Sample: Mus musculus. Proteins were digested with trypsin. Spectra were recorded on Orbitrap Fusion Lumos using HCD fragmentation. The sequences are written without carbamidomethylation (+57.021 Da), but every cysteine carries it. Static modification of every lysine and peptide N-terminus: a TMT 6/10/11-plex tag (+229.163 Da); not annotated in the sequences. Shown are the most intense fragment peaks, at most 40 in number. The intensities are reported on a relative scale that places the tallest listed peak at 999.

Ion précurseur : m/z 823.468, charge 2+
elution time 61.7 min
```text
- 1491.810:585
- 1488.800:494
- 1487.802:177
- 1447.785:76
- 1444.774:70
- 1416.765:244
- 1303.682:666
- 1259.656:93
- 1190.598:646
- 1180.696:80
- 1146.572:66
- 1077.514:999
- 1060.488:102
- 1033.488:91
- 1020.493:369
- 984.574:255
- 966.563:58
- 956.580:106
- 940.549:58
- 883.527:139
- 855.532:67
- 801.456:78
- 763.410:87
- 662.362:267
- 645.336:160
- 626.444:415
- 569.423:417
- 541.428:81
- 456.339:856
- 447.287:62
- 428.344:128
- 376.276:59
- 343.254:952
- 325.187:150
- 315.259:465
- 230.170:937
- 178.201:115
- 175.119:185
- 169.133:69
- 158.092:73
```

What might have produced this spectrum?
LLLGPCTPVQYR (99%)

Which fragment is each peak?
y1-NH3 = 158.092; y1 = 175.119; cleaved tag = 230.170; a1 = 315.259; int(PVQ) = 325.187; b1 = 343.254; a2 = 428.344; b2 = 456.339; a3 = 541.428; b3 = 569.423; b4 = 626.444; y5-NH3 = 645.336; y5 = 662.362; y6 = 763.410; a6 = 855.532; b6 = 883.527; a7 = 956.580; b7-H2O = 966.563; b7 = 984.574; y8 = 1020.493; y9-NH3 = 1060.488; y9 = 1077.514; b9 = 1180.696; y10 = 1190.598; y11 = 1303.682

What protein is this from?
Flavin-containing monooxygenase 5 (Fmo5, P97872), residues 463 to 474.

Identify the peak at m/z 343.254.
m/z 343.254 is assigned as b1, that is, the first residue (L), charge 1+.

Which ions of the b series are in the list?
b1, b2, b3, b4, b6, b7 and b9.